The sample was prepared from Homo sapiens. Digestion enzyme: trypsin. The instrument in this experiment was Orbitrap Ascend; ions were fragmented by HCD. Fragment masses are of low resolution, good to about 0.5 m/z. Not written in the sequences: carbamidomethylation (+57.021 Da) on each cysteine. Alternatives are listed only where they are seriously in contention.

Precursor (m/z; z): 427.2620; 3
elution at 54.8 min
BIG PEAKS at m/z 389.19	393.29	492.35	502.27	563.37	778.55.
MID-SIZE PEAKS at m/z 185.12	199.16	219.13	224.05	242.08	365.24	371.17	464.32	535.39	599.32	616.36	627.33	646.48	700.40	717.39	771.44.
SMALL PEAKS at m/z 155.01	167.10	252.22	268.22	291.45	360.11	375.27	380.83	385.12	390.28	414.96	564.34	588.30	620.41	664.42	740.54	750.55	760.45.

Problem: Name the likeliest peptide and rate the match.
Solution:
1. R[+10.0083]ILVATNLFGR[+10.0083] (very high)

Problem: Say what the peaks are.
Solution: 167.10 -> y1-H2O | 185.12 -> y1 | 242.08 -> y2 | 252.22 -> a2 | 365.24 -> a3 | 371.17 -> y3-H2O | 375.27 -> b3-H2O | 380.83 -> b7-H2O^2 | 389.19 -> y3 | 390.28 -> y3+i | 393.29 -> b3 | 492.35 -> b4 | 502.27 -> y4 | 563.37 -> b5 | 564.34 -> b5+i | 599.32 -> y5-NH3 | 616.36 -> y5 | 664.42 -> b6 | 700.40 -> y6-NH3 | 717.39 -> y6 | 760.45 -> b7-H2O | 771.44 -> y7-NH3 | 778.55 -> b7

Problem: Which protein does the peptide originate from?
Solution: ATP-dependent RNA helicase DDX39A (DDX39A, O00148), residues 338 to 348; the same sequence is also encoded elsewhere (other genes: 1).

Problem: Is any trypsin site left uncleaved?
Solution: Missed cleavages: none.

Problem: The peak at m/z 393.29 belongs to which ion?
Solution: The ion at m/z 393.29 is b3, corresponding to the first 3 residues (RIL), charge 1+.